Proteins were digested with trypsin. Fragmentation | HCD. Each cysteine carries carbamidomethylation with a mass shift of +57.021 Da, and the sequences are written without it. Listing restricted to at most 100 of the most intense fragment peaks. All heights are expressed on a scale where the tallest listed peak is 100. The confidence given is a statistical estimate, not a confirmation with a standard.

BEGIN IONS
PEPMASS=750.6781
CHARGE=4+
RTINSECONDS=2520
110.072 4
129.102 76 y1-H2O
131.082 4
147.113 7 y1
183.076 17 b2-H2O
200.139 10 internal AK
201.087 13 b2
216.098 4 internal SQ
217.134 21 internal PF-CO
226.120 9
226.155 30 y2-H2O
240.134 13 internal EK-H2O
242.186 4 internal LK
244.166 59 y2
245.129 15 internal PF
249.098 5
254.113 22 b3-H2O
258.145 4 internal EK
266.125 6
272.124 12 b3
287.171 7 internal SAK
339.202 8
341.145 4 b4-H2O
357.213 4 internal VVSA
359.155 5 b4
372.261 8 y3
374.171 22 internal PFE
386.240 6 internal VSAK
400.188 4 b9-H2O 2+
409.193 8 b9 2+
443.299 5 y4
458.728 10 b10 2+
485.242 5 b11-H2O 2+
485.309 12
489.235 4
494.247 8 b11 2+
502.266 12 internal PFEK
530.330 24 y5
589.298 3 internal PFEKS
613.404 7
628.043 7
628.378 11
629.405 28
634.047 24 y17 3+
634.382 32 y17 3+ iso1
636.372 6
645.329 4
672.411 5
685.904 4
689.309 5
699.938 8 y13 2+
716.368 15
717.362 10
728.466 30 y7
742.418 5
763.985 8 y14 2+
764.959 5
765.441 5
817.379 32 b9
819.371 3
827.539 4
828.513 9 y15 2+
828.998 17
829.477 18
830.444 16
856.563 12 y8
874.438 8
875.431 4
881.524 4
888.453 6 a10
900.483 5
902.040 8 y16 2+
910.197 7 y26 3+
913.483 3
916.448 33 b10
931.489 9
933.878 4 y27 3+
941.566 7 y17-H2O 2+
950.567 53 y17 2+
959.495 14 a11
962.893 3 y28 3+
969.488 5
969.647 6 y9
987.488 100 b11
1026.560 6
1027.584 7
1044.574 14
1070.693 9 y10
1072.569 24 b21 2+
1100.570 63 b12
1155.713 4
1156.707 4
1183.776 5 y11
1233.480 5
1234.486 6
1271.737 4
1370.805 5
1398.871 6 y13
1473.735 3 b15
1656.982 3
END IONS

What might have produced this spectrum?
#1 (+42.01)-ASASSSRAGVALPFEKSQLTLKVVSAKPK 99%

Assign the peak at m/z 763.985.
The peak at m/z 763.985 is assigned to y14 2+, which represents the last 14 residues (KSQLTLKVVSAKPK), charge 2+.

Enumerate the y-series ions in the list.
y1, y2, y3, y4, y5, y7, y8, y9, y10, y11, y13, y14, y15, y16, y17, y26, y27 and y28.